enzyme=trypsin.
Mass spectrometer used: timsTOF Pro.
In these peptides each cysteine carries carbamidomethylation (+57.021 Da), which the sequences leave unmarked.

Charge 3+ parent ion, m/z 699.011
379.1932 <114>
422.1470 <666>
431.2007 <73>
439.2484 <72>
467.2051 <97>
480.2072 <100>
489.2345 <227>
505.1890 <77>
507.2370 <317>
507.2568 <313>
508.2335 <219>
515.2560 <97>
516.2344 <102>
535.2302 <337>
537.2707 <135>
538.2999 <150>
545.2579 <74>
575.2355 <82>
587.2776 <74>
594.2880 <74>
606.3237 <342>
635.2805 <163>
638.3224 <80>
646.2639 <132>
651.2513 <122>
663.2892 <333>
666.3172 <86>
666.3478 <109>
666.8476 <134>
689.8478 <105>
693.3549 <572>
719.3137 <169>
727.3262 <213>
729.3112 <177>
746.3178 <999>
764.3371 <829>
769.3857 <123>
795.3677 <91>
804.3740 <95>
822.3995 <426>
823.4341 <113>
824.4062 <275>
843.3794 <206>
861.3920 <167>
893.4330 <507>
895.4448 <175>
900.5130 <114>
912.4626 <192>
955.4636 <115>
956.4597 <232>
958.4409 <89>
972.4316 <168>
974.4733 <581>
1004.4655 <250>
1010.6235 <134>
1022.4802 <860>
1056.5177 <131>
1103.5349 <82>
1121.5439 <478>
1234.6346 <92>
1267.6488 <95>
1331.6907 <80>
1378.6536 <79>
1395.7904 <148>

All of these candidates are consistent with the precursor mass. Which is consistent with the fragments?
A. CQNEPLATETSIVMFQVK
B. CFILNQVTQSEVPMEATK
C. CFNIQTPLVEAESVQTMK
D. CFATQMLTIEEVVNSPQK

The peptide is CFNIQTPLVEAESVQTMK (C). Matched b and y ions stand at 0 for A, 0 for B, 16 for C and 1 for D.

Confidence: 99%
Fragment annotation: [(746.3178, "b6-H2O+"), (1022.4802, "y9+"), (764.3371, "b6+"), (422.1470, "b3+"), (974.4733, "b8+"), (693.3549, "y6+"), (893.4330, "y8+"), (1121.5439, "y10+"), (822.3995, "y7+"), (606.3237, "y5+"), (535.2302, "b4+"), (663.2892, "b5+"), (507.2370, "a4+"), (507.2568, "y4+"), (1004.4655, "y9-H2O+"), (956.4597, "b8-H2O+"), (843.3794, "b7-H2O+"), (861.3920, "b7+"), (666.8476, "y12++ isotope"), (646.2639, "b5-NH3+"), (1056.5177, "b9-NH3+"), (666.3478, "y12++"), (1234.6346, "y11+"), (1103.5349, "y10-H2O+"), (1331.6907, "y12+")]